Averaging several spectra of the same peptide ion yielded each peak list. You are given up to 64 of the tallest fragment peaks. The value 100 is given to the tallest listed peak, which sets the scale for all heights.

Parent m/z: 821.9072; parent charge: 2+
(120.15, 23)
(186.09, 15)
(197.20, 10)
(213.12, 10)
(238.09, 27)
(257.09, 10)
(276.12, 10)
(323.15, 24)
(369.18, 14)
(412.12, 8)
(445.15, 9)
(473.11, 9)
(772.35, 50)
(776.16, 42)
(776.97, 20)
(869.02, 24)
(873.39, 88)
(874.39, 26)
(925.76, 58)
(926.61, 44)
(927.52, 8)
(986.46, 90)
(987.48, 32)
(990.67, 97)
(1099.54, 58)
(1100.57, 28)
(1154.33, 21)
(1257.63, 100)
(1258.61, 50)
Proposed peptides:
1) GDNVSALITGEFYTR - 99%
Molecular formula: C72H111N19O25 | Theoretical neutral mass: 1641.7999 Da | Matched intensity: 59% | Bonds covered: 7 of 14
Fragment matches: 276.12 y2 | 772.35 y6 | 873.39 y7 | 986.46 y8 | 1099.54 y9 | 1257.63 y11 | 473.11 b5 | 369.18 b4-NH3 | 445.15 a5 | 120.15 imm(F) | 874.39 y7 iso1 | 987.48 y8 iso1 | 1100.57 y9 iso1 | 1258.61 y11 iso1

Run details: This sample is of Zea mays origin. The method of fragmentation was HCD. Fragment masses are of low resolution, good to about 0.5 m/z.